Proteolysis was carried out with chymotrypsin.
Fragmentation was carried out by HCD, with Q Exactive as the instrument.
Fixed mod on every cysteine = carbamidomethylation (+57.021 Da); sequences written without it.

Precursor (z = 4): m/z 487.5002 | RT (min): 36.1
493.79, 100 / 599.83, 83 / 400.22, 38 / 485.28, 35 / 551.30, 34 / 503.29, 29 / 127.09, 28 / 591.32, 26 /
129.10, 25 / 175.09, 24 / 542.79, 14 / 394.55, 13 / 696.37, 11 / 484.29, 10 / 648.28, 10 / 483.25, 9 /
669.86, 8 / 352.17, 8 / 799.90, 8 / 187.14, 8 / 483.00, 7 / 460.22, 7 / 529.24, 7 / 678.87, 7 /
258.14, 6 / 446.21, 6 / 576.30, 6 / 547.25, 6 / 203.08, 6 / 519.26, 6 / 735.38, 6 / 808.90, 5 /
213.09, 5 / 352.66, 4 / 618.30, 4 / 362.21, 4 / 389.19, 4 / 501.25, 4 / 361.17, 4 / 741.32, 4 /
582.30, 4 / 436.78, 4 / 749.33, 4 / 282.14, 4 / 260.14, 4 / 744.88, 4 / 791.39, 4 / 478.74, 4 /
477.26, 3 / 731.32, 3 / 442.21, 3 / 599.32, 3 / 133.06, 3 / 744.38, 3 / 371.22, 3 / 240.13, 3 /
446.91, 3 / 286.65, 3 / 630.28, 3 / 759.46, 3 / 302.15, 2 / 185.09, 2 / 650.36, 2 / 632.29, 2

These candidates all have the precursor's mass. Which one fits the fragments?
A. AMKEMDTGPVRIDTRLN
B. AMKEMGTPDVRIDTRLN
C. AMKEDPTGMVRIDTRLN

Candidate B.

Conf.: 0.99
Annotated peaks:
493.79 y8²⁺
599.83 y10²⁺
400.22 y10³⁺
485.28 y4-H2O
551.30 y9²⁺
503.29 y4
591.32 y10-NH3²⁺
175.09 a2
542.79 y9-NH3²⁺
696.37 int(PDVRID)
484.29 int(DVRI)
648.28 b6
483.25 precursor-H2O⁴⁺ iso1
669.86 y12-H2O²⁺
799.90 y14-H2O²⁺
483.00 precursor-H2O⁴⁺
460.22 b4
678.87 y12²⁺
446.21 int(KEMG)
203.08 b2
735.38 y13-H2O²⁺
808.90 y14²⁺
213.09 int(PD)
389.19 int(MKE)
582.30 y15³⁺
749.33 b7
260.14 int(MK)
744.88 y13²⁺ iso1
731.32 b7-H2O
442.21 b4-H2O
133.06 y1
744.38 y13²⁺
630.28 b6-H2O
185.09 int(PD-CO)
650.36 y11²⁺